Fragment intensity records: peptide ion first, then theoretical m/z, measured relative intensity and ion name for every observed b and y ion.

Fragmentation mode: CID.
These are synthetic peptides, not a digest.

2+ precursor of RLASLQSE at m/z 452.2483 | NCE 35
{148.060, 12} (y(1))
{235.092, 66} (y(2))
{335.206, 5} (b(6)^2+)
{341.230, 10} (b(3))
{363.151, 10} (y(3))
{378.722, 17} (b(7)^2+)
{428.262, 7} (b(4))
{476.235, 2} (y(4))
{541.346, 22} (b(5))
{563.267, 5} (y(5))
{669.404, 100} (b(6))
{756.436, 24} (b(7))

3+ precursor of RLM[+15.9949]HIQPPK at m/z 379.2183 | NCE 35
{147.113, 13} (y(1))
{244.166, 7} (y(2))
{277.647, 17} (b(4)^2+)
{291.684, 10} (y(5)^2+)
{334.189, 13} (b(5)^2+)
{341.218, 47} (y(3))
{360.214, 20} (y(6)^2+)
{398.218, 100} (b(6)^2+)
{417.228, 7} (b(3))
{433.731, 3} (y(7)^2+)
{446.745, 40} (b(7)^2+)
{469.277, 17} (y(4))
{490.273, 7} (y(8)^2+)
{495.271, 13} (b(8)^2+)
{554.287, 43} (b(4))
{582.361, 10} (y(5))
{667.371, 7} (b(5))
{795.429, 13} (b(6))

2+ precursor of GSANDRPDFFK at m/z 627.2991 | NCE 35
{216.098, 2} (b(3))
{294.181, 13} (y(2))
{301.138, 2} (b(6)^2+)
{405.219, 4} (y(6)^2+)
{441.250, 63} (y(3))
{445.168, 13} (b(5))
{462.732, 2} (y(7)^2+)
{480.712, 3} (b(9)^2+)
{519.754, 7} (y(8)^2+)
{554.246, 6} (b(10)^2+)
{555.272, 14} (y(9)^2+)
{556.277, 2} (y(4))
{598.788, 12} (y(10)^2+)
{601.269, 18} (b(6))
{653.329, 15} (y(5))
{698.322, 1} (b(7))
{809.430, 45} (y(6))
{813.349, 100} (b(8))
{924.457, 4} (y(7))
{960.417, 32} (b(9))
{1038.500, 5} (y(8))
{1107.485, 53} (b(10))
{1109.537, 3} (y(9))

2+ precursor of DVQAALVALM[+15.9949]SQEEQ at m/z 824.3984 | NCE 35
{276.119, 2} (y(2))
{343.161, 2} (b(3))
{405.162, 3} (y(3))
{414.198, 5} (b(4))
{485.235, 13} (b(5))
{533.220, 2} (y(4))
{598.320, 33} (b(6))
{620.252, 13} (y(5))
{697.388, 82} (b(7))
{767.288, 35} (y(6))
{768.425, 44} (b(8))
{880.372, 28} (y(7))
{881.509, 32} (b(9))
{951.409, 100} (y(8))
{1028.544, 17} (b(10))
{1050.477, 31} (y(9))
{1115.577, 7} (b(11))
{1163.561, 17} (y(10))
{1234.598, 6} (y(11))
{1243.635, 7} (b(12))
{1305.635, 3} (y(12))
{1372.678, 15} (b(13))
{1501.720, 26} (b(14))

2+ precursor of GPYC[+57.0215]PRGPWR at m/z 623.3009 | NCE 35
{175.119, 3} (y(1))
{318.145, 28} (b(3))
{336.190, 7} (y(5)^2+)
{361.198, 3} (y(2))
{384.717, 18} (y(6)^2+)
{443.205, 3} (b(8)^2+)
{458.251, 18} (y(3))
{464.732, 32} (y(7)^2+)
{478.175, 22} (b(4))
{515.273, 100} (y(4))
{536.245, 7} (b(9)^2+)
{546.264, 28} (y(8)^2+)
{575.228, 7} (b(5))
{594.790, 43} (y(9)^2+)
{671.374, 3} (y(5))
{731.329, 52} (b(6))
{768.426, 22} (y(6))
{788.351, 15} (b(7))
{885.404, 5} (b(8))
{928.457, 13} (y(7))
{1071.483, 73} (b(9))
{1091.520, 2} (y(8))

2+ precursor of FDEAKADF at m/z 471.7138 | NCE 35
{166.086, 44} (y(1))
{263.103, 11} (b(2))
{281.113, 17} (y(2))
{389.174, 33} (b(7)^2+)
{463.182, 44} (b(4))
{480.245, 17} (y(4))
{591.277, 6} (b(5))
{662.314, 22} (b(6))
{777.341, 100} (b(7))

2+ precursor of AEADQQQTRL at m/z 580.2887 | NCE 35
{201.087, 17} (b(2))
{272.124, 8} (b(3))
{288.203, 21} (y(2))
{387.151, 13} (b(4))
{389.251, 30} (y(3))
{444.730, 3} (y(7)^2+)
{480.249, 28} (y(8)^2+)
{515.210, 100} (b(5))
{517.309, 26} (y(4))
{544.770, 4} (y(9)^2+)
{643.268, 10} (b(6))
{645.368, 25} (y(5))
{771.327, 12} (b(7))
{773.426, 19} (y(6))
{872.374, 10} (b(8))
{888.453, 19} (y(7))
{959.490, 27} (y(8))

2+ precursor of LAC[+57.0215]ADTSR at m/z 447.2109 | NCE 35
{175.119, 2} (y(1))
{185.128, 16} (b(2))
{262.151, 3} (y(2))
{345.159, 17} (b(3))
{355.150, 100} (y(6)^2+)
{363.199, 7} (y(3))
{390.669, 9} (y(7)^2+)
{416.196, 12} (b(4))
{478.226, 27} (y(4))
{531.223, 5} (b(5))
{549.263, 29} (y(5))
{709.293, 62} (y(6))
{780.331, 5} (y(7))